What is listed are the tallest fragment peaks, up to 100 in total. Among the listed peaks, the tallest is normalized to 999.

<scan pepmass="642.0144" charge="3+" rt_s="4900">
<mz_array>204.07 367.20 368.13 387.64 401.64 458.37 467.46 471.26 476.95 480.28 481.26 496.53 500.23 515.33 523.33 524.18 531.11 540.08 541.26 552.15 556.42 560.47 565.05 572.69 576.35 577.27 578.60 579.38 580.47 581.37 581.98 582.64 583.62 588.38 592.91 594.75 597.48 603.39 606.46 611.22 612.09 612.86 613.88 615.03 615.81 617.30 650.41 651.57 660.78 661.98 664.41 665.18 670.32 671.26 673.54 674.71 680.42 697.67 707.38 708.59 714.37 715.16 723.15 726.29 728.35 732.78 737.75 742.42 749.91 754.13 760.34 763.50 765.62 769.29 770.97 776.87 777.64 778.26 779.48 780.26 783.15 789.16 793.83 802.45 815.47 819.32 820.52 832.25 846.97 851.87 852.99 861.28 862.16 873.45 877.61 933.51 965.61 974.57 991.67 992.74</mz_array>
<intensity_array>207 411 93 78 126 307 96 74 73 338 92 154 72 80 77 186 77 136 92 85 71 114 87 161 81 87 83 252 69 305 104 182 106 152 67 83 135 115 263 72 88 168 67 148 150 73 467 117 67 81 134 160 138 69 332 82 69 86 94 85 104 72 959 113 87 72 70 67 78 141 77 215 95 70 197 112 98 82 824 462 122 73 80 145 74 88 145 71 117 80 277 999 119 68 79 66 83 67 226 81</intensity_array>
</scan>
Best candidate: [Carbamidomethyl]-DHPAVAATLNNLAVLYGK - very low or DH[Carbamidomethyl]PAVAATLNNLAVLYGK - very low or D[Carbamidomethyl]HPAVAATLNNLAVLYGK - very low
The fragments leave the site open.
Neutral mass: 1923.021 Da
Ions assigned under the best match:
204.07  y_2+ or b_3++
367.20  y_3+
368.13  y_3+ M+1
458.37  b_9-H2O++
467.46  b_9++
480.28  y_4+
481.26  y_4+ M+1
496.53  y_9++
577.27  b_5+
579.38  y_5+
580.47  y_5+ M+1
581.37  b_11++
603.39  y_11++
650.41  y_6+
651.57  y_6+ M+1
673.54  b_13++
723.15  b_14++
763.50  y_7+
779.48  b_15++
802.45  b_8-H2O+
820.52  b_8+
861.28  b_16++
877.61  y_8+
933.51  b_9+
974.57  y_9-NH3+
991.67  y_9+
992.74  y_9+ M+1

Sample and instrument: The sample originates from Homo sapiens. Recorded for this sample: strain: 38HK (HPV38 E6/E7-transformed keratinocytes); material: nuclear protein extract; extract: tandem affinity purification (IgG then calmodulin). Proteins were digested with trypsin. The measurements used LTQ Orbitrap Elite as the mass spectrometer and CID for fragmentation. Expect fragment mass errors of up to 0.5 m/z.